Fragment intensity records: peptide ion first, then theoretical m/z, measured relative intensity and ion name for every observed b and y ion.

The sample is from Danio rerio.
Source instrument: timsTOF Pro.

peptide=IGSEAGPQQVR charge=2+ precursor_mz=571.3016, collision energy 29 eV
#1 258.145 [48] [b3]
#2 387.187 [71] [b4]
#3 402.246 [59] [y3]
#4 458.225 [56] [b5]
#5 515.246 [22] [b6]
#6 627.357 [51] [y5]
#7 684.379 [100] [y6]
#8 740.357 [10] [b8]
#9 755.416 [56] [y7]
#10 868.416 [30] [b9]
#11 884.458 [53] [y8]
#12 971.490 [19] [y9]
#13 1028.512 [66] [y10]

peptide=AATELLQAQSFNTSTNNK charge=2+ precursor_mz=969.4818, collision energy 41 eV
#1 261.156 [35] [y2]
#2 373.172 [69] [b4]
#3 375.199 [76] [y3]
#4 476.246 [100] [y4]
#5 486.256 [78] [b5]
#6 563.278 [28] [y5]
#7 599.340 [100] [b6]
#8 664.326 [14] [y6]
#9 727.398 [77] [b7]
#10 778.369 [62] [y7]
#11 798.436 [18] [b8]
#12 925.437 [28] [y8]
#13 926.494 [32] [b9]
#14 1012.469 [51] [y9]
#15 1013.526 [55] [b10]
#16 1140.528 [31] [y10]
#17 1160.595 [12] [b11]
#18 1211.565 [50] [y11]
#19 1339.624 [69] [y12]

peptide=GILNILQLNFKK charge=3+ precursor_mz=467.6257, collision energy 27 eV
#1 275.208 [32] [y2]
#2 284.197 [24] [b3]
#3 325.205 [40] [y5^2]
#4 389.235 [30] [y6^2]
#5 398.240 [21] [b4]
#6 422.276 [74] [y3]
#7 445.777 [39] [y7^2]
#8 502.319 [48] [y8^2]
#9 511.324 [13] [b5]
#10 536.319 [95] [y4]
#11 559.340 [67] [y9^2]
#12 615.882 [68] [y10^2]
#13 649.403 [65] [y5]
#14 777.462 [41] [y6]
#15 890.546 [100] [y7]
#16 1003.630 [17] [y8]
#17 1117.673 [22] [y9]

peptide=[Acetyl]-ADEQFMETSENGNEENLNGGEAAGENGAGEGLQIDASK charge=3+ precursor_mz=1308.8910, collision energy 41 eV
#1 305.182 [52] [y3]
#2 358.124 [28] [b3]
#3 420.209 [56] [y4]
#4 486.183 [62] [b4]
#5 533.293 [52] [y5]
#6 633.251 [53] [b5]
#7 661.352 [48] [y6]
#8 694.836 [56] [y14^2]
#9 723.347 [48] [y15^2]
#10 758.866 [12] [y16^2]
#11 764.292 [31] [b6]
#12 774.436 [32] [y7]
#13 794.384 [67] [y17^2]
#14 831.457 [11] [y8]
#15 858.905 [57] [y18^2]
#16 887.416 [27] [y19^2]
#17 893.335 [43] [b7]
#18 915.927 [49] [y20^2]
#19 960.500 [100] [y9]
#20 972.948 [15] [y21^2]
#21 994.382 [59] [b8]
#22 1017.521 [51] [y10]
#23 1029.490 [42] [y22^2]
#24 1086.512 [79] [y23^2]
#25 1145.580 [15] [y12]
#26 1301.087 [28] [y27^2]
#27 1324.500 [12] [b11]
#28 1422.629 [47] [y29^2]
#29 1516.669 [42] [y31^2]
#30 1581.191 [11] [y32^2]

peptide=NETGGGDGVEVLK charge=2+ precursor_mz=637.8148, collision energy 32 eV
#1 244.093 [73] [b2]
#2 260.197 [36] [y2]
#3 345.140 [75] [b3]
#4 359.265 [76] [y3]
#5 488.308 [100] [y4]
#6 644.398 [20] [y6]
#7 759.425 [45] [y7]
#8 787.322 [42] [b9]
#9 816.446 [56] [y8]
#10 873.468 [36] [y9]
#11 916.364 [16] [b10]
#12 930.489 [82] [y10]
#13 1015.433 [71] [b11]
#14 1031.537 [38] [y11]
#15 1160.579 [64] [y12]